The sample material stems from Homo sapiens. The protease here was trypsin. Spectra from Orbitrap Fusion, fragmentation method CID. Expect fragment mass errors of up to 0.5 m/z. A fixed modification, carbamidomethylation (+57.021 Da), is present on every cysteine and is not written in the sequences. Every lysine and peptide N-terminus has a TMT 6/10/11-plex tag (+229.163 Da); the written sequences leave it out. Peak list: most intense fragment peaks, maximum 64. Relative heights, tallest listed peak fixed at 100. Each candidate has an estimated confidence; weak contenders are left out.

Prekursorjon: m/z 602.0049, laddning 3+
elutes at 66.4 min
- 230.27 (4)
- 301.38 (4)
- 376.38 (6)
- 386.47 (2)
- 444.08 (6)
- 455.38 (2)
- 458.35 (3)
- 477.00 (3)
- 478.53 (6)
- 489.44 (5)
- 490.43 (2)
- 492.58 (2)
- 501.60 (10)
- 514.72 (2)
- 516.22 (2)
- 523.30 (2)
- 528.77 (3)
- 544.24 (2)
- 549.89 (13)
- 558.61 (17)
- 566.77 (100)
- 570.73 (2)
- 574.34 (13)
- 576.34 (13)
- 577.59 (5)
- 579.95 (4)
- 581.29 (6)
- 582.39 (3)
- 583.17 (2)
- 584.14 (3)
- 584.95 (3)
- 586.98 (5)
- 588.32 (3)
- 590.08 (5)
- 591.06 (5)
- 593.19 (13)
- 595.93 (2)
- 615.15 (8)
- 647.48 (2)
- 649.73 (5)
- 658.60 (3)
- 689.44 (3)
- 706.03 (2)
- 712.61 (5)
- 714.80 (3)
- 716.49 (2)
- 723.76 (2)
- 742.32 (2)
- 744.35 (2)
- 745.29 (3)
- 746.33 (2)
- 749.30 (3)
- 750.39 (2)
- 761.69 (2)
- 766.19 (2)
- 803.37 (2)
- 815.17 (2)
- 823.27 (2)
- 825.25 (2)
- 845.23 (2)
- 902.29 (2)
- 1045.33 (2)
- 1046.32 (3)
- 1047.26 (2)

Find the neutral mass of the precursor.
1802.993 Da. Working: subtract the proton mass 1.00728 from the m/z, then multiply by 3.

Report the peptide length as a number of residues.
Its length is 11 residues.

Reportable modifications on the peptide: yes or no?
None.

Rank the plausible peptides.
1. LNYEHDNISLK, almost certain

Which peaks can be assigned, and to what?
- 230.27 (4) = n/a
- 301.38 (4) = n/a
- 376.38 (6) = y1
- 386.47 (2) = n/a
- 444.08 (6) = n/a
- 455.38 (2) = n/a
- 458.35 (3) = n/a
- 477.00 (3) = n/a
- 478.53 (6) = n/a
- 489.44 (5) = y2
- 490.43 (2) = y2 M+1
- 492.58 (2) = n/a
- 501.60 (10) = b6++
- 514.72 (2) = n/a
- 516.22 (2) = n/a
- 523.30 (2) = n/a
- 528.77 (3) = n/a
- 544.24 (2) = n/a
- 549.89 (13) = n/a
- 558.61 (17) = b7++
- 566.77 (100) = n/a
- 570.73 (2) = n/a
- 574.34 (13) = n/a
- 576.34 (13) = y3
- 577.59 (5) = n/a
- 579.95 (4) = n/a
- 581.29 (6) = n/a
- 582.39 (3) = n/a
- 583.17 (2) = n/a
- 584.14 (3) = n/a
- 584.95 (3) = n/a
- 586.98 (5) = n/a
- 588.32 (3) = n/a
- 590.08 (5) = n/a
- 591.06 (5) = n/a
- 593.19 (13) = y8++
- 595.93 (2) = n/a
- 615.15 (8) = n/a
- 647.48 (2) = n/a
- 649.73 (5) = n/a
- 658.60 (3) = b9++
- 689.44 (3) = y4
- 706.03 (2) = n/a
- 712.61 (5) = n/a
- 714.80 (3) = b10++
- 716.49 (2) = n/a
- 723.76 (2) = n/a
- 742.32 (2) = n/a
- 744.35 (2) = n/a
- 745.29 (3) = n/a
- 746.33 (2) = n/a
- 749.30 (3) = b4
- 750.39 (2) = b4 M+1
- 761.69 (2) = n/a
- 766.19 (2) = n/a
- 803.37 (2) = n/a
- 815.17 (2) = n/a
- 823.27 (2) = n/a
- 825.25 (2) = n/a
- 845.23 (2) = n/a
- 902.29 (2) = n/a
- 1045.33 (2) = n/a
- 1046.32 (3) = n/a
- 1047.26 (2) = n/a

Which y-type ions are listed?
y1, y2, y3, y4 and y8.